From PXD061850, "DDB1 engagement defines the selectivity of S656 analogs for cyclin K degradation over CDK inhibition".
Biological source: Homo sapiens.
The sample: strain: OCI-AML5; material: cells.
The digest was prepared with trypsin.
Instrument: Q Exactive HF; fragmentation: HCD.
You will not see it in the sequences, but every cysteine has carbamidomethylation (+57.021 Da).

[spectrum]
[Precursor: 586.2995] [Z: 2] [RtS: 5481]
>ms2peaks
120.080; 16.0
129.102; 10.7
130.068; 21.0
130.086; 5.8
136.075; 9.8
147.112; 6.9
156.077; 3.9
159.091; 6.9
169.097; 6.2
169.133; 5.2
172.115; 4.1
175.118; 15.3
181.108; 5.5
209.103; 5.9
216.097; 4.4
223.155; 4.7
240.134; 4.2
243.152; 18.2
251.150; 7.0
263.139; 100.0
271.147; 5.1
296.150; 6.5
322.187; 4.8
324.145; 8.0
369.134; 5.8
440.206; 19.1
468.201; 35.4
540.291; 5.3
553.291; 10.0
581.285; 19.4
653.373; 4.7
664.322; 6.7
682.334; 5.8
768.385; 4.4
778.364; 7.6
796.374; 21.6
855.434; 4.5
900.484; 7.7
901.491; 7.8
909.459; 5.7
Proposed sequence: VCAHITNIPF (confident, 99%)
Mods: only the fixed ones | Formula: C53H82N14O14S | Monoisotopic mass: 1170.5856 Da | Share of listed intensity explained: 63% | Bonds covered: 5 of 9 | Protein match: RNA-binding protein 12 (RBM12, Q9NTZ6) | Taxon: Homo sapiens | Observed mass: 1170.584 Da | Residues the ladder does not order: V1-H4, P9-F10
Interpreted peaks:
  120.08 immonium F
  181.11 int(AH-CO)
  209.10 int(AH)
  216.10 int(TN)
  223.16 int(HI-CO)
  251.15 int(HI)
  263.14 y2
  322.19 int(AHI)
  369.13 int(CAH)
  440.21 a4
  468.20 b4
  553.29 a5
  581.29 b5
  664.32 b6-H2O
  682.33 b6
  768.39 a7
  778.36 b7-H2O
  796.37 b7
  909.46 b8